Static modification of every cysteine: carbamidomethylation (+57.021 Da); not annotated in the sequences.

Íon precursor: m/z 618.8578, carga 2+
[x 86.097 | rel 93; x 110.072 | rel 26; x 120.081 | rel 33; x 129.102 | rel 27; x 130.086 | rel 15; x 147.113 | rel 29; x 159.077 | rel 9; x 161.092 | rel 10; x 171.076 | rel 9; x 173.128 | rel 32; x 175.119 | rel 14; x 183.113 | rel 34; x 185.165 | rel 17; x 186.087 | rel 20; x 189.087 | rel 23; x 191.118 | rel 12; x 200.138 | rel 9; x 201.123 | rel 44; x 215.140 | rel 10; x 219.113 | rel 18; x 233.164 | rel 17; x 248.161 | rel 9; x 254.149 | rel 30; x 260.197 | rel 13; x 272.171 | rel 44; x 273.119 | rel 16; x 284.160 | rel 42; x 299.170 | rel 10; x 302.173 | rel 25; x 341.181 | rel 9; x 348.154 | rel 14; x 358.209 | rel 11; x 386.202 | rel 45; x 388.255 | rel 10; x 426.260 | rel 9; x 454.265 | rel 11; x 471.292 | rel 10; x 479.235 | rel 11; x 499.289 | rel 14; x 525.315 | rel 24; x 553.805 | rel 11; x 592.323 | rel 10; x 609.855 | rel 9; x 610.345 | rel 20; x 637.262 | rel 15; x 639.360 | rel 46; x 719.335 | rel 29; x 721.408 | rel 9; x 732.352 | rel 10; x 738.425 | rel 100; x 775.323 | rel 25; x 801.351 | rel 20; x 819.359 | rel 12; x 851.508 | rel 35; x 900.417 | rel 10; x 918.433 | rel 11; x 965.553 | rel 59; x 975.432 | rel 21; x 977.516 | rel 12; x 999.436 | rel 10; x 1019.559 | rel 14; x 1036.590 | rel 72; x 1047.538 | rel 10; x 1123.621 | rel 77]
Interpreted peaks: 86.097 -> L/I immonium, 110.072 -> H immonium, 129.102 -> y1-H2O, 130.086 -> y1-NH3, 147.113 -> y1, 159.077 -> internal-SA, 173.128 -> a2, 183.113 -> b2-H2O, 186.087 -> internal-AN, 201.123 -> b2, 254.149 -> b3-H2O, 260.197 -> y2, 273.119 -> internal-SAN, 299.170 -> internal-ANI, 358.209 -> a4, 386.202 -> b4, 388.255 -> y3, 426.260 -> y7(2+), 471.292 -> a5, 479.235 -> internal-VNHQ, 499.289 -> b5, 525.315 -> y4, 553.805 -> y10-NH3(2+), 609.855 -> parent-H2O(2+), 610.345 -> parent-NH3(2+), 639.360 -> y5, 738.425 -> y6, 851.508 -> y7, 965.553 -> y8, 977.516 -> b9, 1019.559 -> y9-NH3, 1036.590 -> y9, 1123.621 -> y10
Candidate: LSANIVNHQLK, secure, 99%
Modifications: none
Formula: C54H93N17O16
Precursor error: +2.0 ppm
Explained intensity: 66%
Backbone bonds with an ion: 10 of 10
Order taken from the database: none

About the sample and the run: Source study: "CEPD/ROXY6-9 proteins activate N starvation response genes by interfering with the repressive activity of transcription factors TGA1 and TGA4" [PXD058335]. Origin (species): Arabidopsis thaliana. Conditions of this sample: strain: Col-0; material: root; treatment: biotin 150 µM, 1 h; extract: streptavidin pull-down of biotinylated proteins. Proteolytic enzyme: trypsin. Measured on Q Exactive HF. Note that fragments of known charge are reported as if singly charged.